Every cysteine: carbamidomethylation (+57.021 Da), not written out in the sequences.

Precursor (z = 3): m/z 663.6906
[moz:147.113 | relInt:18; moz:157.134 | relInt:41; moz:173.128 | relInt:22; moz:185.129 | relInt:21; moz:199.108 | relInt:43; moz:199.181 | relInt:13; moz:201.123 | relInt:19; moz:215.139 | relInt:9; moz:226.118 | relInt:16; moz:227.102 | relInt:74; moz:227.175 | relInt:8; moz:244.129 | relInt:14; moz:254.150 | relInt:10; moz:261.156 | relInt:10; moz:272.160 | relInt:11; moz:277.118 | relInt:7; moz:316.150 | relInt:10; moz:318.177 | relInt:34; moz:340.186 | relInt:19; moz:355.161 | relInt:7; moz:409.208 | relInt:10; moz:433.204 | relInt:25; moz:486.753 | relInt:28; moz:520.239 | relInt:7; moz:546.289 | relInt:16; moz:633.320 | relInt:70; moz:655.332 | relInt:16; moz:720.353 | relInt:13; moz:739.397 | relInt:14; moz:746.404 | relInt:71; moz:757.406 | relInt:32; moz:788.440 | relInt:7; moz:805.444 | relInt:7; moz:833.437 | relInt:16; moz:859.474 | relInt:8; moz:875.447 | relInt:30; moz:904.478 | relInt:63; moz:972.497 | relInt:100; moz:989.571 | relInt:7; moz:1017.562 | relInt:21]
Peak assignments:
y1 +K: 147.11
y2 +N: 261.16
y3 +G: 318.18
y4 +D: 433.20
y5 +L: 546.29
y6 +S: 633.32
y7 +I: 746.40
y8 +E: 875.45
y9 +P: 972.50
y9++: 486.75
b2 +AL: 185.13
b3 +S: 272.16
b7: 757.41
b8 +F: 904.48
b9 +I: 1017.56
y2-NH3: 244.13
b3-H2O: 254.15
b7-H2O: 739.40
a2: 157.13
a9: 989.57
LS-CO internal: 173.13
PE-CO internal: 199.11
LS internal: 201.12
PE internal: 227.10
EF internal: 277.12
SLD internal: 316.15
IPE internal: 340.19
DKEF internal: 520.24
PEISLD internal: 655.33
Leading candidate: ALSLDKEFIPEISLDGNK, very strong
Molecular formula: C89H145N21O30
Calculated monoisotopic mass: 1988.0466 Da
Precursor error: +1.7 ppm
Matched intensity: 88%
Cleavages seen: 13 of 17
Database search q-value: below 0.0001
Taxon: Dicentrarchus labrax
Residues the ladder does not order: A1-L2, L4-E7

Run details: The biological source of the sample is Dicentrarchus labrax. Recorded for this sample: material: liver; time: 85 days of feeding. Proteolysis was carried out with trypsin. Data were collected on Q Exactive.